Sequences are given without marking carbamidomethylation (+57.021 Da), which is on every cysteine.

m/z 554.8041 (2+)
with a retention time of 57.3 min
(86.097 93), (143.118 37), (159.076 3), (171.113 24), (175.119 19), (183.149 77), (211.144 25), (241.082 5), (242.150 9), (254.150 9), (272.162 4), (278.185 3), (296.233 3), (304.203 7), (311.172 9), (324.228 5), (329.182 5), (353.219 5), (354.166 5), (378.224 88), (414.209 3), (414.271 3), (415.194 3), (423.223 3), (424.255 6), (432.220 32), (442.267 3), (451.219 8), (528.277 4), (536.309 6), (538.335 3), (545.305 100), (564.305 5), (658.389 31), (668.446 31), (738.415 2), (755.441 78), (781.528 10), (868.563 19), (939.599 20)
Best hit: (-17.03)-QELPILQER 99%
Formula: C49H81N13O16 | Share of listed intensity explained: 75% | Cleavages seen: 6 of 8 | Protein's organism: Synechocystis sp. | Measured neutral mass: 1107.594 Da | Stretches of unproven order: Q1-E2, Q7-E8
Marked peaks:
(86.097 93) (imm. L/I), (143.118 37) (n/a), (159.076 3) (n/a), (171.113 24) (n/a), (175.119 19) (y(1)), (183.149 77) (int(LP-CO)), (211.144 25) (int(LP)), (241.082 5) (b(2)), (242.150 9) (int(LQ)), (254.150 9) (n/a), (272.162 4) (n/a), (278.185 3) (n/a), (296.233 3) (n/a), (304.203 7) (n/a), (311.172 9) (n/a), (324.228 5) (int(LPI)), (329.182 5) (n/a), (353.219 5) (n/a), (354.166 5) (b(3)), (378.224 88) (y(6)++), (414.209 3) (y(3)-H2O), (414.271 3) (n/a), (415.194 3) (y(3)-NH3), (423.223 3) (a(4)), (424.255 6) (n/a), (432.220 32) (y(3)), (442.267 3) (n/a), (451.219 8) (b(4)), (528.277 4) (y(4)-NH3), (536.309 6) (a(5)), (538.335 3) (n/a), (545.305 100) (y(4)), (564.305 5) (b(5)), (658.389 31) (y(5)), (668.446 31) (n/a), (738.415 2) (y(6)-NH3), (755.441 78) (y(6)), (781.528 10) (n/a), (868.563 19) (n/a), (939.599 20) (n/a)

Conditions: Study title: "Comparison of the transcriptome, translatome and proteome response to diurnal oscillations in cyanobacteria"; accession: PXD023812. Organism(s): Synechocystis sp. PCC 6803 substr. GT-I. Sample conditions: strain: PCC 6803 substrain GT-I; material: cells; medium: BG-11; setting: turbidostat photobioreactor, artificial day-night light regime, 7% CO2. The protease used was trypsin. Spectra were recorded on Q Exactive HF using HCD fragmentation.